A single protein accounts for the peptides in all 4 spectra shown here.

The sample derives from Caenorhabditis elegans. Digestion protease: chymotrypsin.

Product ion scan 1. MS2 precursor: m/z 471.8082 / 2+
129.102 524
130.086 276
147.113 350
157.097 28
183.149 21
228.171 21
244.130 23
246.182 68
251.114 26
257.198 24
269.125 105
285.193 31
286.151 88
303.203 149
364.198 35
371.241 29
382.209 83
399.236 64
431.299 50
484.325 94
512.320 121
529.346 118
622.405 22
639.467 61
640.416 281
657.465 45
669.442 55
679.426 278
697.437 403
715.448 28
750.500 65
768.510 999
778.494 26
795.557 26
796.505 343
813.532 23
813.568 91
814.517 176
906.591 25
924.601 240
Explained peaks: a7 = 768.510; y1-H2O = 129.102; b6 = 697.437; y1 = 147.113; b7 = 796.505; b5 = 640.416; b6-H2O = 679.426; y1-NH3 = 130.086; y3 = 303.203; b4 = 512.320; b2-NH3 = 269.125; a4 = 484.325; y7 = 813.568; b2 = 286.151; b3-NH3 = 382.209; y2 = 246.182; b3 = 399.236; a6 = 669.442; y4 = 431.299; y6 = 657.465; y3-H2O = 285.193; a3 = 371.241; internal GV = 157.097; b7-H2O = 778.494; b5-H2O = 622.405; y2-H2O = 228.171
Potential peptides:
  ERLIKGVK - 0.99

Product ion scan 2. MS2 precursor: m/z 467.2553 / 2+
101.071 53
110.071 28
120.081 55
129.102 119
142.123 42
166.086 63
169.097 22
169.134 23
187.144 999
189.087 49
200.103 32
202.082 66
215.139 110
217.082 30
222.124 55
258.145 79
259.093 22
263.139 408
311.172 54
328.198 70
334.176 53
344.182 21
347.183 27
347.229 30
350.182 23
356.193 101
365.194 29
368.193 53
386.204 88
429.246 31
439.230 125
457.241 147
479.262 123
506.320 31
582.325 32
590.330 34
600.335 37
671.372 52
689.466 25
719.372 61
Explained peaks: a2 = 187.144; y2 = 263.139; internal EKQA = 457.241; b2 = 215.139; internal EKQ = 386.204; internal EK = 258.145; internal KQA = 328.198; y1 = 166.086; y6 = 719.372; imm F = 120.081; internal EKQ-H2O = 368.193; y3 = 334.176; imm Q = 101.071; b6 = 671.372; b5 = 600.335; y5 = 590.330; b5-H2O = 582.325; internal QA = 200.103; internal AP = 169.097; b3 = 344.182
Potential peptides:
  TIEKQAPF - 0.99

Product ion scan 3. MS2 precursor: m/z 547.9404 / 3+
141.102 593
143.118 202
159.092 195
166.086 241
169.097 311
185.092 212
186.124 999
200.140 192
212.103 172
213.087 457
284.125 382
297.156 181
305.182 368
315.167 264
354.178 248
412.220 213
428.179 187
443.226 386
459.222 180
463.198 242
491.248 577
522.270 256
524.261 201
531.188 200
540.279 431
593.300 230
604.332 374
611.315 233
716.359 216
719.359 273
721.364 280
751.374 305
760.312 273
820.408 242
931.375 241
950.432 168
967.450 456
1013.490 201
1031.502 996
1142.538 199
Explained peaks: internal GK = 186.124; y10 = 1031.502; a2 = 141.102; y5 = 491.248; internal PD = 213.087; internal PDAKQ = 540.279; internal DAKQ = 443.226; b3 = 284.125; y6 = 604.332; y3 = 305.182; b2 = 169.097; y7 = 719.359; internal DAK = 315.167; y8 = 820.408; b6 = 611.315; b6-H2O = 593.300; internal PDAK = 412.220; internal PD-CO = 185.092; y15 3+ = 524.261; y10-H2O = 1013.490; y11-NH3 = 1142.538; internal AK = 200.140; internal PNTD = 428.179; b6-H2O 2+ = 297.156; internal PN = 212.103
Potential peptides:
  APDAKQPNTDLGEGKT - 0.99

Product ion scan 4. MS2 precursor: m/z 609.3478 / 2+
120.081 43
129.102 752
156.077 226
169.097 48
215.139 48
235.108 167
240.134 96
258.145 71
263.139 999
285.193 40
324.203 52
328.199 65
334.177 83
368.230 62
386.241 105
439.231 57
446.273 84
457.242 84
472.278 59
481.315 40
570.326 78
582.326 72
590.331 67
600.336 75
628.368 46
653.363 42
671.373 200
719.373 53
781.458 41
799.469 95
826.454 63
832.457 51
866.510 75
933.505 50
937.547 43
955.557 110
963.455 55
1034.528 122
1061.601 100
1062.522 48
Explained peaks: y2 = 263.139; a2 = 129.102; b9 = 955.557; b4 = 386.241; y9 = 1061.601; internal EK-H2O = 240.134; internal EKQA = 457.242; y3 = 334.177; b8-H2O = 866.510; internal EK = 258.145; y5 = 590.331; internal KQA = 328.199; b4-H2O = 368.230; internal KTIE = 472.278; y6 = 719.373; y7 = 832.457; y8 = 933.505; internal AP = 169.097; internal TI = 215.139; b6 = 628.368; imm F = 120.081; b9-H2O = 937.547; b3 = 285.193; b5-H2O = 481.315
Potential peptides:
  GVKTIEKQAPF - 0.99

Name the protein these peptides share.
Probable arginine kinase F46H5.3 (F46H5.3, Q10454).

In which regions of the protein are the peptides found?
APDAKQPNTDLGEGKT (132-147), ERLIKGVK (285-292), GVKTIEKQAPF (290-300), TIEKQAPF (293-300).

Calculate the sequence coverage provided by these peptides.
Coverage by residue: 32 of 396 (8%).